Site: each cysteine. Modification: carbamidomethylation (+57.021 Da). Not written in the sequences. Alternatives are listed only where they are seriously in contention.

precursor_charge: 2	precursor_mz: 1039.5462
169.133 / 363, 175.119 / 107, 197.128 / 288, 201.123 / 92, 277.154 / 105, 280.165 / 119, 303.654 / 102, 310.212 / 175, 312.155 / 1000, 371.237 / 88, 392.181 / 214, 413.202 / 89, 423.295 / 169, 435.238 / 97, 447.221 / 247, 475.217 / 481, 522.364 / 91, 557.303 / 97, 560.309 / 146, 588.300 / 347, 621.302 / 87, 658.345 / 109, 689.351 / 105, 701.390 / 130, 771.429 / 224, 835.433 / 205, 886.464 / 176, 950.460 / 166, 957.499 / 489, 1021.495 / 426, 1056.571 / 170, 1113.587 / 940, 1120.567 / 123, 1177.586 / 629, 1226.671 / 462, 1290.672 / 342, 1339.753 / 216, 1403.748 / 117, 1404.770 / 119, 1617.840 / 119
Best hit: VTPVDYLLGVADLTGELM(+15.99)R 0.99
Monoisotopic mass: 2077.0765 Da | Precursor mass error: +0.6 ppm | Bonds covered: 11 of 18 | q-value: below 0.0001 | Protein match: Translin-associated protein X (TSNAX, Q99598) | Taxon: Homo sapiens | Observed mass: 2077.078 Da | Stretches of unproven order: V1-T2, P3-Y6, L13-T14, G15-E16, L17-M18
Assignments:
* 175.12 = y(1)
* 201.12 = b(2)
* 280.17 = b(3)-H2O
* 312.16 = internal PVD
* 371.24 = y(3)-CH4SO
* 392.18 = internal DYL
* 413.20 = internal TPVD
* 435.24 = y(3)
* 475.22 = internal PVDY
* 557.30 = y(5)-CH4SO
* 588.30 = internal PVDYL
* 621.30 = y(5)
* 701.39 = internal PVDYLL
* 835.43 = y(7)
* 886.46 = y(8)-CH4SO
* 950.46 = y(8)
* 957.50 = y(9)-CH4SO
* 1021.50 = y(9)
* 1056.57 = y(10)-CH4SO
* 1113.59 = y(11)-CH4SO
* 1120.57 = y(10)
* 1177.59 = y(11)
* 1226.67 = y(12)-CH4SO
* 1290.67 = y(12)
* 1339.75 = y(13)-CH4SO
* 1403.75 = y(13)
* 1617.84 = y(15)-CH4SO

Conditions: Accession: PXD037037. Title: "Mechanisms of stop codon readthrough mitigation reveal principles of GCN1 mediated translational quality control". Organisms in this study: Caenorhabditis elegans and Homo sapiens. The protease here was trypsin. The fragmentation method was HCD, and the measurements were made on Q Exactive HF.